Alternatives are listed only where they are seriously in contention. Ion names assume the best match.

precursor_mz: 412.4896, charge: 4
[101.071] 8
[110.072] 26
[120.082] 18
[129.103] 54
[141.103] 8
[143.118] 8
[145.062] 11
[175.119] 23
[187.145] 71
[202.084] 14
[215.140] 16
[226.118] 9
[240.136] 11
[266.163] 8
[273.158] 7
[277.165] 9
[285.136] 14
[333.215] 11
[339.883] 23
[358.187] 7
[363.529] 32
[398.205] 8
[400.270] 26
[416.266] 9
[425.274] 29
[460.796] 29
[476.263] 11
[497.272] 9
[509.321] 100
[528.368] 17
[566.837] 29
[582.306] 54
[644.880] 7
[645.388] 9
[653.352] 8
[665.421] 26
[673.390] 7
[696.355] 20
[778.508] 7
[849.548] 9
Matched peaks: y1 (175.119), y3 (400.270), y4 (528.368), y5 (665.421), y5(2+) (333.215), y6 (778.508), y7 (849.548), y7(2+) (425.274), y8(2+) (460.796), y9(2+) (509.321), y9(3+) (339.883), y10(2+) (566.837), y12(2+) (644.880), y13(2+) (673.390), b2 (215.140), b5-H2O (398.205), b6-H2O (497.272), a2 (187.145), int(SG) (145.062), int(SGG) (202.084), int(PAA) (240.136), int(HK) (266.163), H immonium (110.072)
ID: TLSGGVDPAALHKPKR
ID confidence: high, 99%
Monoisotopic mass: 1645.9264 Da | Error: +1.8 ppm | Intensity explained: 64% | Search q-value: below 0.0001 | Measured neutral mass: 1645.929 Da | Residues whose order the peaks leave open: T1-L2, G5-V6, P14-K15

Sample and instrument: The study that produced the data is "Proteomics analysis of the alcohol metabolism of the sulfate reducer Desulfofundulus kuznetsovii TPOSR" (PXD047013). Biological source: Desulfofundulus sp. TPOSR. Experimental condition: strain: TPOSR (DSM 110707); genome: GCF_011393055.1; material: cells; treatment: lactate (20 mM) as electron donor; time: mid-exponential phase. Proteolytic enzyme: trypsin. Acquisition details: instrument Orbitrap Exploris 480, fragmentation HCD.